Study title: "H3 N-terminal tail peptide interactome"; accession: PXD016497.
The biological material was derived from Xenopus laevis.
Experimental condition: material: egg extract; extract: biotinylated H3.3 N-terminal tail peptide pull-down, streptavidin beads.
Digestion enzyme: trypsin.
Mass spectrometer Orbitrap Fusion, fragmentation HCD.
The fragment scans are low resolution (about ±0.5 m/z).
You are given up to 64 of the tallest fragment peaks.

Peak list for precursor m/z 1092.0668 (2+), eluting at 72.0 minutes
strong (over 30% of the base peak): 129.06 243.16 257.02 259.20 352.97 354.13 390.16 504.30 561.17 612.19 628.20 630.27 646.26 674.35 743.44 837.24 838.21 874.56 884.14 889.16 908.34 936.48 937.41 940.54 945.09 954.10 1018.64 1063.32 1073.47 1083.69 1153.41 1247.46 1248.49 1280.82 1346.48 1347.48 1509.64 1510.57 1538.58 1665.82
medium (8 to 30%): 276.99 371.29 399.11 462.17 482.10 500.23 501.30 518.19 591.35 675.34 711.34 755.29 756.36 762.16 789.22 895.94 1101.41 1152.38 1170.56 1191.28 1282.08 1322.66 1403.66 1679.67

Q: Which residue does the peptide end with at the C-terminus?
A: Glutamate, E.

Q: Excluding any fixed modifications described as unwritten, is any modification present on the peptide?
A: No.

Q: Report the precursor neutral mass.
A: With 1.00728 as the proton mass, (m/z − 1.00728) × 2 = 2182.119 Da.

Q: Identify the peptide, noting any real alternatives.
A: KFLDGIYVSEKGTVQQLEE
How sure: 99%

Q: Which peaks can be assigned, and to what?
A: 276.99 y2; 371.29 b3-H2O; 390.16 y3; 500.23 y4-H2O; 504.30 b4; 518.19 y4; 561.17 b5; 646.26 y5; 674.35 b6; 675.34 b6 M+1; 755.29 y13 2+; 936.48 b8; 937.41 b8 M+1; 954.10 b17 2+; 1018.64 b18 2+; 1247.46 y11; 1248.49 y11 M+1; 1346.48 y12; 1509.64 y13; 1510.57 y13 M+1; 1665.82 b15; 1679.67 y15

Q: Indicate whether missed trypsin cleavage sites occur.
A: Missed sites: 2, after K1 and K11.

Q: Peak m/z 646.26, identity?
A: Assignment for m/z 646.26: y5, i.e. the last 5 residues (QQLEE), charge 1+.

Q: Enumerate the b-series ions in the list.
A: b4, b5, b6, b8, b15, b17 and b18.